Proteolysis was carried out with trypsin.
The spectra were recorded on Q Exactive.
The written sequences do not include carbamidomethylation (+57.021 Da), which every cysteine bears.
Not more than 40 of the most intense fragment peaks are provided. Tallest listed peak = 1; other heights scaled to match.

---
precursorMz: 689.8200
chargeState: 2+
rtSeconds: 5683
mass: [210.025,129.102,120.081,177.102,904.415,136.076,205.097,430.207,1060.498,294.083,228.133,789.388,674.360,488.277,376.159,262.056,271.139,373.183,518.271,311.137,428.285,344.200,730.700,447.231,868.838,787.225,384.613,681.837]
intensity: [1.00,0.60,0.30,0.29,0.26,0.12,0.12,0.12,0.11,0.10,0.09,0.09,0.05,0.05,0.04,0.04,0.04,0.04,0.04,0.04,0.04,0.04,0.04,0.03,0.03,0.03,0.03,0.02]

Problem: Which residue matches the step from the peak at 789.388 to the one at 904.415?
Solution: The match is aspartate (D): gap 115.027, residue mass 115.027.

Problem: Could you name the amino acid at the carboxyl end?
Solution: Lysine, K.

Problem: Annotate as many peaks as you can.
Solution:
* 488.277 = y4
* 674.360 = y5 +W
* 789.388 = y6 +D
* 904.415 = y7 +D
* 1060.498 = y9 +GV
* 205.097 = b2 +GF
* 376.159 = b4 +NG
* 129.102 = y1-H2O
* 177.102 = a2
* 271.139 = NGV internal
* 120.081 = F immonium

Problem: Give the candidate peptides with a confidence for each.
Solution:
* GFNGVDDWNNLK - confident, 99%

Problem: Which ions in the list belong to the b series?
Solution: b2 and b4.

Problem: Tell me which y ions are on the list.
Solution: y4, y5, y6, y7 and y9.

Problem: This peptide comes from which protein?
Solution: Carboxypeptidase (CELE_Y16B4A.2, K8ESM2), residues 1283 to 1294.